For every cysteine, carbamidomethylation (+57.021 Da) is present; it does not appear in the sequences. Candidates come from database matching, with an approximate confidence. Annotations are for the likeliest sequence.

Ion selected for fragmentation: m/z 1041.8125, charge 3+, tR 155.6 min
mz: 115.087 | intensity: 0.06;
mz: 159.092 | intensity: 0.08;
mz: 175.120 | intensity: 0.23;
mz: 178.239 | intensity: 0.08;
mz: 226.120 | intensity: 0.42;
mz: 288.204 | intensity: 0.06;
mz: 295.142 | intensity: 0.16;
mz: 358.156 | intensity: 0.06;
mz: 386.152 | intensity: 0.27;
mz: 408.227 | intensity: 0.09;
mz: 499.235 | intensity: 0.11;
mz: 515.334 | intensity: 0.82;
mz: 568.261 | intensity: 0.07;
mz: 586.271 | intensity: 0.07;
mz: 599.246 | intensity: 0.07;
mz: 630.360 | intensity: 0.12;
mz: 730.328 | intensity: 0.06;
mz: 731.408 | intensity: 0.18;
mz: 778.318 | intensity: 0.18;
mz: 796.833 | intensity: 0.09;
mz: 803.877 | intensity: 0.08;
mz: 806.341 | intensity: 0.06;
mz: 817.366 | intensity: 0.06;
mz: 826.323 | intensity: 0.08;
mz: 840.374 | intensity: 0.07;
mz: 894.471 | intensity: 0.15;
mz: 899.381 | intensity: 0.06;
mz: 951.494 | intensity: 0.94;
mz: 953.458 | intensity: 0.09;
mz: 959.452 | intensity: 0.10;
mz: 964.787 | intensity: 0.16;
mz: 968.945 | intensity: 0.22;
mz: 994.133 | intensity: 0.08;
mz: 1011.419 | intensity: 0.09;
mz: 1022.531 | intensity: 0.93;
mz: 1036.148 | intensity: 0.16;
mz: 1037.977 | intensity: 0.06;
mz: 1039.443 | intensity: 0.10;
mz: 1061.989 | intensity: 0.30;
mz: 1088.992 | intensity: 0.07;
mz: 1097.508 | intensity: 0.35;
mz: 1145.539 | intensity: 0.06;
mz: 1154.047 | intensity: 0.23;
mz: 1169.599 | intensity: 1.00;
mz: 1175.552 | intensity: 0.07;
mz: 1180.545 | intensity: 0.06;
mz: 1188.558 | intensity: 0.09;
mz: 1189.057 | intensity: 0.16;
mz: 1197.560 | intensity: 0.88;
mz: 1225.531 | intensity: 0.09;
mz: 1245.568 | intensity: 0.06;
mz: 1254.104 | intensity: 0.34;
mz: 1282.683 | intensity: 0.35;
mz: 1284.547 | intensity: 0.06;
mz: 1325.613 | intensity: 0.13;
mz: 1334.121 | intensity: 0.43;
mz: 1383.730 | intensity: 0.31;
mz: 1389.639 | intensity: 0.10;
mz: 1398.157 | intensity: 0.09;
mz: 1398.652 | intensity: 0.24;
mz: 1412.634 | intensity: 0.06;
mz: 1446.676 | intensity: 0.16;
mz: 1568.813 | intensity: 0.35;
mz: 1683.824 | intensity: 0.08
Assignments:
1169.599	y10+
951.494	y8+
1022.531	y9+
1197.560	y21++
515.334	y4+
1334.121	y23++
226.120	int(PQ)
1282.683	y11+
1097.508	y19++
1568.813	y14+
1254.104	y22++
1383.730	y12+
1061.989	y18++
386.152	int(PQC)
1398.652	y24++ isotope
1154.047	y20++
175.120	y1+
968.945	y17++
731.408	y6+
1446.676	y25++
1189.057	y21-NH3++
1036.148	precursor-NH3+++
964.787	y25+++
894.471	y7+
1325.613	y23-NH3++
630.360	y5+
499.235	int(PQCI)
1389.639	y24-NH3++
1188.558	y21-H2O++
1398.157	y24++
159.092	imm. W
586.271	int(PQCIS)
1088.992	y19-NH3++
1145.539	y20-NH3++
730.328	b7+
288.204	y2+
Best match: GSSPQCISLAWSQDGQTLFAGYTDNIIR plus a potassium ion in place of a proton (+37.956 Da), site not determined
Match probability: 90%
Close rivals: none in contention
Measured neutral mass: 3122.416 Da

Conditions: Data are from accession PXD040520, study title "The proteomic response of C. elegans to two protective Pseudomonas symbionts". In terms of species, the sample is from Caenorhabditis elegans. Sample details: material: whole body; genotype: wild type; treatment: Pseudomonas lurida MYb11; time: 12 h post L4 (young adult); medium: peptone-free medium plates. Proteolysis: trypsin. For these measurements the instrument was Orbitrap Fusion Lumos and fragmentation was done by HCD.